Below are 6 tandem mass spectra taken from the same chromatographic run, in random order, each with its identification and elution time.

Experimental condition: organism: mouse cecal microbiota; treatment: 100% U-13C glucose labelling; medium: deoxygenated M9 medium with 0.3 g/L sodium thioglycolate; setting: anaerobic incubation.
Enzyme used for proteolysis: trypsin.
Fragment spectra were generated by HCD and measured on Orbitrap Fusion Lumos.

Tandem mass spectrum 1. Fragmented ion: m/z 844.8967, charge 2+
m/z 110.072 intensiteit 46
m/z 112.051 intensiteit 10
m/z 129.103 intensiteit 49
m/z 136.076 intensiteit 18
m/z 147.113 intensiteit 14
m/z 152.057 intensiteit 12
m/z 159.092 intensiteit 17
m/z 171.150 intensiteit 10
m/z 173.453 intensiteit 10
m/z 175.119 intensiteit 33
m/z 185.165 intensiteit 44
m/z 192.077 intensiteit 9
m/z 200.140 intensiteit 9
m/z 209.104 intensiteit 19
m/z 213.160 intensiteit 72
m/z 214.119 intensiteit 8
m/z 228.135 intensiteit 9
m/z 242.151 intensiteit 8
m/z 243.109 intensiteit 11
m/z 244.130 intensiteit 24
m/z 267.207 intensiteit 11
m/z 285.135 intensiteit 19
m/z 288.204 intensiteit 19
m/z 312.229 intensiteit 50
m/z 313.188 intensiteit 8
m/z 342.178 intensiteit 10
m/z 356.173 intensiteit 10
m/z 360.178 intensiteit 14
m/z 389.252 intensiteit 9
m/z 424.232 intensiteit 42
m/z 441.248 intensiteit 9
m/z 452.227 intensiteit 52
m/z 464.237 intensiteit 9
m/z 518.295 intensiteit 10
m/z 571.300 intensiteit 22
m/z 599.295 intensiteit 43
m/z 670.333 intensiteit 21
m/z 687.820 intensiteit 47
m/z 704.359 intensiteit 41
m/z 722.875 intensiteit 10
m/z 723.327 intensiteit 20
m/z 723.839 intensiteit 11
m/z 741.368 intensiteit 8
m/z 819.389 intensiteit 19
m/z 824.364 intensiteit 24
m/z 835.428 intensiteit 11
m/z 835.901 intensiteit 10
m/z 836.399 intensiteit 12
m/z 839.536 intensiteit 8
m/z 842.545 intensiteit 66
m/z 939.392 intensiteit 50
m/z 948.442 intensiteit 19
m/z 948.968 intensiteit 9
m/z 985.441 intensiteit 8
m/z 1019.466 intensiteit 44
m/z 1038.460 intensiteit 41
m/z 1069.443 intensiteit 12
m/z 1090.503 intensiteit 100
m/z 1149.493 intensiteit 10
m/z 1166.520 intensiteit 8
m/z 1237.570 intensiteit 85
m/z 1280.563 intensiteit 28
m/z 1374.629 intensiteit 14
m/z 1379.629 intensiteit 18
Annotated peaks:
mz,ion
175.119,y1+
288.204,y2+
389.252,y3+
518.295,y4+
704.359,y6+
819.389,y7+
1019.466,y9+
1090.503,y10+
1237.570,y11+
1374.629,y12+
687.820,y12++
244.130,b3+
452.227,b5+
599.295,b6+
670.333,b7+
741.368,b8+
985.441,b10+
424.232,a5+
571.300,a6+
835.901,p-H2O++
209.104,internal-AH
228.135,internal-GVA
285.135,internal-HF
356.173,internal-AHF
110.072,imm. H
836.399,p-H2O++ iso1
Candidate peptides: {"SGVAHFAAEDGEETLR": "99%"}
tR = 25.9 min

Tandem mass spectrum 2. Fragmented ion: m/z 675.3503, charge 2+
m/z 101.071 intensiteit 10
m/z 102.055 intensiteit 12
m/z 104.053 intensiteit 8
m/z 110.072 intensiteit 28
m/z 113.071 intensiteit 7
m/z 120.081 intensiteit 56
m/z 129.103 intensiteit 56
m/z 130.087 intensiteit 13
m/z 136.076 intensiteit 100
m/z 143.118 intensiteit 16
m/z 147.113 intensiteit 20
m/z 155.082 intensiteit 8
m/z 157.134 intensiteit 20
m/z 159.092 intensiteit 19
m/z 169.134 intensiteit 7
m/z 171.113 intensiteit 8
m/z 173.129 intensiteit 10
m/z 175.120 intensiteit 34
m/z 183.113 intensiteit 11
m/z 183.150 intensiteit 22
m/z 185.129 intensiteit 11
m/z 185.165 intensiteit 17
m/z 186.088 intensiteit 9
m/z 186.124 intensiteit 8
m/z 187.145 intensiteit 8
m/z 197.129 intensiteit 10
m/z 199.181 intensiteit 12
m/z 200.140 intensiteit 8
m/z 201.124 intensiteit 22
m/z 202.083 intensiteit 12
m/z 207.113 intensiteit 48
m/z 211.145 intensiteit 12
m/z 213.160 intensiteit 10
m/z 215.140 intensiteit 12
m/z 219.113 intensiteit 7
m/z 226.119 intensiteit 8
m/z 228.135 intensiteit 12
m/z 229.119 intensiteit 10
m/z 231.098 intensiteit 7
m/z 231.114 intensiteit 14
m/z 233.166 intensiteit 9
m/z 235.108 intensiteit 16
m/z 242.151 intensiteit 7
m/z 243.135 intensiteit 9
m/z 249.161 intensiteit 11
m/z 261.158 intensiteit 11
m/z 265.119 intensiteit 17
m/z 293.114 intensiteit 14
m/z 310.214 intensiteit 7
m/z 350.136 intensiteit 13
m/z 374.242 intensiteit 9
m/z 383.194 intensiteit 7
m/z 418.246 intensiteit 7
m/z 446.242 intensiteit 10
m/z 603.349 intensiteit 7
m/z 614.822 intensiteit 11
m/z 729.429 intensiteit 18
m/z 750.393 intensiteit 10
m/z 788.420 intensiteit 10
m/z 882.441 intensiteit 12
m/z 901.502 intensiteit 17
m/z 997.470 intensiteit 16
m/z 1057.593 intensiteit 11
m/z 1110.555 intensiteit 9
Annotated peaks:
mz,ion
175.120,y1+
788.420,y6+
901.502,y7+
1057.593,y9+
293.114,b2+
350.136,b3+
265.119,a2+
102.055,imm. E
136.076,imm. Y
Candidate peptides: {"YEGVLEIEELR": "99%"}
tR = 57.7 min

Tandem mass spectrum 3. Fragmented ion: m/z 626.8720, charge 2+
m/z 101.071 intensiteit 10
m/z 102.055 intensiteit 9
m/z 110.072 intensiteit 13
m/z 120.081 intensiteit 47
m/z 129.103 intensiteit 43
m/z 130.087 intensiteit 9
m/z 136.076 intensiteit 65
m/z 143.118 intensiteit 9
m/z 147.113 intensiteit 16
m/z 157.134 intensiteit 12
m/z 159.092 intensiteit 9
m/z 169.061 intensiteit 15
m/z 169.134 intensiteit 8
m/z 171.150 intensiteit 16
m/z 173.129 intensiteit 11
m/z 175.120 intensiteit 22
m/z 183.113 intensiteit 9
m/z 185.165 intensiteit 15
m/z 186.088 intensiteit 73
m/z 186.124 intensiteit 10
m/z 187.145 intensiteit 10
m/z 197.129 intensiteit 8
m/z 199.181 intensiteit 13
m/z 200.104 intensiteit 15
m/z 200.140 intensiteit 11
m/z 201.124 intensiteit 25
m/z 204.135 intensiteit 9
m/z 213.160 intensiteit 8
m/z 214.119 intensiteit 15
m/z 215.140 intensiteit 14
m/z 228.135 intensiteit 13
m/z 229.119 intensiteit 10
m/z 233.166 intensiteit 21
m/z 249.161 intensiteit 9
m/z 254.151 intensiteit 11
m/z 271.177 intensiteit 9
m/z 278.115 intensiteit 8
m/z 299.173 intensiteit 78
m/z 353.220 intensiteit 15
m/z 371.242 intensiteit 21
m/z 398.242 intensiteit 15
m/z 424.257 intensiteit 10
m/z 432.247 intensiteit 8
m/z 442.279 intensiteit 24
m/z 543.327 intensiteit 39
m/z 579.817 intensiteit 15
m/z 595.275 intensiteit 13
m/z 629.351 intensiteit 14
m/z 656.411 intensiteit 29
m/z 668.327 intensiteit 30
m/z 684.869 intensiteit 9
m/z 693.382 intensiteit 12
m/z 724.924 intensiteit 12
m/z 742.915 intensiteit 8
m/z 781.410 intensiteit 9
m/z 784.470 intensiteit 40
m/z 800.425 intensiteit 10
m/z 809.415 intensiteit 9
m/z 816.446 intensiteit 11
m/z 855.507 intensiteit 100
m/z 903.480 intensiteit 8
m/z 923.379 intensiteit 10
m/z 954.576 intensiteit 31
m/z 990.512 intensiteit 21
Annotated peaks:
mz,ion
175.120,y1+
371.242,y3+
442.279,y4+
543.327,y5+
656.411,y6+
784.470,y7+
855.507,y8+
954.576,y9+
186.088,b2+
299.173,b3+
398.242,b4+
169.061,b2-NH3+
271.177,a3+
169.134,internal-PV-CO
185.165,internal-LV-CO
187.145,internal-LT-CO
197.129,internal-PV
200.104,internal-AQ
200.140,internal-NL-CO
213.160,internal-LV
215.140,internal-LT
228.135,internal-NL
101.071,imm. Q
Candidate peptides: {"ANLVAQLTAPVR": "99%"}
tR = 50.3 min

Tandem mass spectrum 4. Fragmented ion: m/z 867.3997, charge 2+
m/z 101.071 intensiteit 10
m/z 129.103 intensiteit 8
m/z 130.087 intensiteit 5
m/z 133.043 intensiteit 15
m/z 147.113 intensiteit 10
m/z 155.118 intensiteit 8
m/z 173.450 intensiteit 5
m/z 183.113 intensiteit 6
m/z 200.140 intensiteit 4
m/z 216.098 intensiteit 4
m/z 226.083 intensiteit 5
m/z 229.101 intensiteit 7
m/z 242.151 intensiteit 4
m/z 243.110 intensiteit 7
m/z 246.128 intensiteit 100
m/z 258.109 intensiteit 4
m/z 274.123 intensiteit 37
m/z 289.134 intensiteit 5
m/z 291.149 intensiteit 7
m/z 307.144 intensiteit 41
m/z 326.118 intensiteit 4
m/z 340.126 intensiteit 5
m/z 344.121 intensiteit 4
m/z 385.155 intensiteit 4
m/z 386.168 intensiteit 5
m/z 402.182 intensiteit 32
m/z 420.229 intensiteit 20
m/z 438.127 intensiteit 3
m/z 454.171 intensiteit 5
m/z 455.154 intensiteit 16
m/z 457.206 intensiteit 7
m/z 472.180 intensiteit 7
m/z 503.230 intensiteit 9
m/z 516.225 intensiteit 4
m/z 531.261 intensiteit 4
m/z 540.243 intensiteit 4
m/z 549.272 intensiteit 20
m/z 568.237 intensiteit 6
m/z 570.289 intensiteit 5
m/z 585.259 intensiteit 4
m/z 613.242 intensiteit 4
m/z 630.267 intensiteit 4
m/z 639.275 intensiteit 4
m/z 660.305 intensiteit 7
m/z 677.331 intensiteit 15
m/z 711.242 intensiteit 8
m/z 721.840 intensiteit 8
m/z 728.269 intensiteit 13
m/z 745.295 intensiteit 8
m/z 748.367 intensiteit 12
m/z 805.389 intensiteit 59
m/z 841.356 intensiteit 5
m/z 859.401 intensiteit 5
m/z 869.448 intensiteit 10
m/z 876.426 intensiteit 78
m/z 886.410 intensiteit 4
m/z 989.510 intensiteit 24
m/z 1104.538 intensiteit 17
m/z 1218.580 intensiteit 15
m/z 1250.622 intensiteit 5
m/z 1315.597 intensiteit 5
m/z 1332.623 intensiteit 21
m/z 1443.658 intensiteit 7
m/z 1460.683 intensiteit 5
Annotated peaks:
mz,ion
147.113,y1+
307.144,y2+
420.229,y3+
549.272,y4+
677.331,y5+
748.367,y6+
805.389,y7+
876.426,y8+
989.510,y9+
1104.538,y10+
1218.580,y11+
1332.623,y12+
1460.683,y13+
274.123,b2+
402.182,b3+
516.225,b4+
630.267,b5+
745.295,b6+
129.103,y1-H2O+
130.087,y1-NH3+
289.134,y2-H2O+
531.261,y4-H2O+
660.305,y5-NH3+
859.401,y8-NH3+
1315.597,y12-NH3+
1443.658,y13-NH3+
721.840,y13-H2O++
385.155,b3-NH3+
613.242,b5-NH3+
728.269,b6-NH3+
841.356,b7-NH3+
133.043,a1+
246.128,a2+
242.151,internal-LQ
243.110,internal-QN
258.109,internal-QE
344.121,internal-NND
386.168,internal-GAQE
457.206,internal-NNDI
472.180,internal-QNND
101.071,imm. Q
Candidate peptides: {"C[Carbamidomethyl]LQNNDIAGAQELC[Carbamidomethyl]K": "99%"}
tR = 28.0 min

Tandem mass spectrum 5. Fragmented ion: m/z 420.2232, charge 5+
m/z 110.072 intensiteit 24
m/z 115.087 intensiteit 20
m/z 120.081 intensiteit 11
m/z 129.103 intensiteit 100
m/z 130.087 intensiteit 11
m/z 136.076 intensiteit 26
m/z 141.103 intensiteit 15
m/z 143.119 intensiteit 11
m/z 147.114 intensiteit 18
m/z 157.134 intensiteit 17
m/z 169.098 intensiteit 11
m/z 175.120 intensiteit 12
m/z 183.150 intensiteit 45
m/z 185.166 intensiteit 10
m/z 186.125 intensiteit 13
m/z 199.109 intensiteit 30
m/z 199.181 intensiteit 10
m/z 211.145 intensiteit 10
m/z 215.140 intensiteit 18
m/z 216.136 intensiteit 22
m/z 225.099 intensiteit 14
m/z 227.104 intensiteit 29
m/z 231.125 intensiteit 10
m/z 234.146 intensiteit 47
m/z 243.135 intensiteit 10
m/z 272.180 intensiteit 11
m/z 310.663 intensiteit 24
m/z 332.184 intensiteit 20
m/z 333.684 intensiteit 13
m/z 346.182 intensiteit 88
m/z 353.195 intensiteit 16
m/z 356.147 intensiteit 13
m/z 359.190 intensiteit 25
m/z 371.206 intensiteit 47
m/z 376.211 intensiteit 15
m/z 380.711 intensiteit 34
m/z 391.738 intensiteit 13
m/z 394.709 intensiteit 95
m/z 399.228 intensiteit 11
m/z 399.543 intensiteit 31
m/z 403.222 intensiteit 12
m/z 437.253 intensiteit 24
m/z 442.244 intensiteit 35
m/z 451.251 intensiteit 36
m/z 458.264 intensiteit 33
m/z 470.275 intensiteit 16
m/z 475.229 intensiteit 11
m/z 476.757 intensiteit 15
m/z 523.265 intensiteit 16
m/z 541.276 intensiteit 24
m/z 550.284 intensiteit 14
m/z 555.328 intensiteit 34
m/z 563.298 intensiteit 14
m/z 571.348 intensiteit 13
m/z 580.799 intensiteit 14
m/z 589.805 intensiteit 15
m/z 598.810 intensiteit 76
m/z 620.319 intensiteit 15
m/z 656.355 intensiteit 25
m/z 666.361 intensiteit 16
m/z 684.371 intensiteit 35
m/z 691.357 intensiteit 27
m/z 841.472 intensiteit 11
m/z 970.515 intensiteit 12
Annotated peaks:
mz,ion
147.114,y1+
234.146,y2+
371.206,y3+
470.275,y4+
656.355,y5+
841.472,y7+
970.515,y8+
550.284,y9++
598.810,y10++
399.543,y10+++
523.265,b5+
620.319,b6+
310.663,b6++
691.357,b7+
346.182,b7++
231.125,b7+++
394.709,b8++
451.251,b9++
129.103,y1-H2O+
130.087,y1-NH3+
216.136,y2-H2O+
353.195,y3-H2O+
476.757,y8-H2O++
541.276,y9-H2O++
589.805,y10-H2O++
120.081,b3-H2O++
376.211,b4-H2O+
442.244,b9-H2O++
141.103,internal-PA-CO
169.098,internal-PA
183.150,internal-PI-CO
186.125,internal-GK
199.109,internal-EP-CO
211.145,internal-PI
225.099,internal-HS
227.104,internal-EP
356.147,internal-PEE
110.072,imm. H
Candidate peptides: {"GAKHEPAPIPEEGKWVHSK": "99%"}
tR = 13.3 min

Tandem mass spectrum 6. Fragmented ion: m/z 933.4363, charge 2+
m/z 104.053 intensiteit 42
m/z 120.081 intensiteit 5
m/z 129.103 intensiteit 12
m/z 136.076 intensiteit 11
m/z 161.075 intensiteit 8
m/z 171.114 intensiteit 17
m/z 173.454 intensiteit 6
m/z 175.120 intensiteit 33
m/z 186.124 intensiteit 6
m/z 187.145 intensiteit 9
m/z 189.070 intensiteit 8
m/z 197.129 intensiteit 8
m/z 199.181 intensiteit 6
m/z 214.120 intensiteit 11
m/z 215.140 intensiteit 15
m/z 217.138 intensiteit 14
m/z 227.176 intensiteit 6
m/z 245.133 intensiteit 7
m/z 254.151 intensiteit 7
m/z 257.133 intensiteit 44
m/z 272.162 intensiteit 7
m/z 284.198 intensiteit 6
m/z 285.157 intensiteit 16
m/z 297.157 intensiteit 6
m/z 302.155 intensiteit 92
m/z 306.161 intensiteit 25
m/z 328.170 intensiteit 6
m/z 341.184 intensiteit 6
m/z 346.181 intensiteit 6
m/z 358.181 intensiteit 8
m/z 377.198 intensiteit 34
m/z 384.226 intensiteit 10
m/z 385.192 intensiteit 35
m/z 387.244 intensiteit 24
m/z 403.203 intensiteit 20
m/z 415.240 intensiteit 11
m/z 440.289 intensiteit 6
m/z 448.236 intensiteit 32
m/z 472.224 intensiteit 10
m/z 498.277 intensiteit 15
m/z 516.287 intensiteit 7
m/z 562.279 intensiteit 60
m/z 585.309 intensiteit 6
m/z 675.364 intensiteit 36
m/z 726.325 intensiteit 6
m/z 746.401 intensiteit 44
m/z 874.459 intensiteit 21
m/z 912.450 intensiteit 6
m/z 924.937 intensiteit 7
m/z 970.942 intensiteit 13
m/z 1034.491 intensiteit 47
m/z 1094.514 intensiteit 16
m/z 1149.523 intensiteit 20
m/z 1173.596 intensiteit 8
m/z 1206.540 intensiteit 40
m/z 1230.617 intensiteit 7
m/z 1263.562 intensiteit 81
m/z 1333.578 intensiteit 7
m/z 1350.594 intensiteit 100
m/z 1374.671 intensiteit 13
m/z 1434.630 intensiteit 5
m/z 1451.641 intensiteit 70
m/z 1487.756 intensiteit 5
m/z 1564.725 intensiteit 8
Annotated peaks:
mz,ion
175.120,y1+
306.161,y2+
377.198,y3+
448.236,y4+
562.279,y5+
675.364,y6+
746.401,y7+
874.459,y8+
1034.491,y9+
1149.523,y10+
1206.540,y11+
1263.562,y12+
1350.594,y13+
1451.641,y14+
726.325,y14++
1564.725,y15+
171.114,b2+
302.155,b3+
415.240,b4+
516.287,b5+
1333.578,y13-NH3+
498.277,b5-H2O+
585.309,b6-H2O+
387.244,a4+
161.075,internal-GM-CO
187.145,internal-LT-CO
189.070,internal-GM
197.129,internal-LT-H2O
215.140,internal-LT
217.138,internal-ML-CO
245.133,internal-ML
328.170,internal-MLT-H2O
346.181,internal-MLT
403.203,internal-GMLT
104.053,imm. M
Candidate peptides: {"IGMLTSGGDC[Carbamidomethyl]QALNAAMR": "99%"}
tR = 50.9 min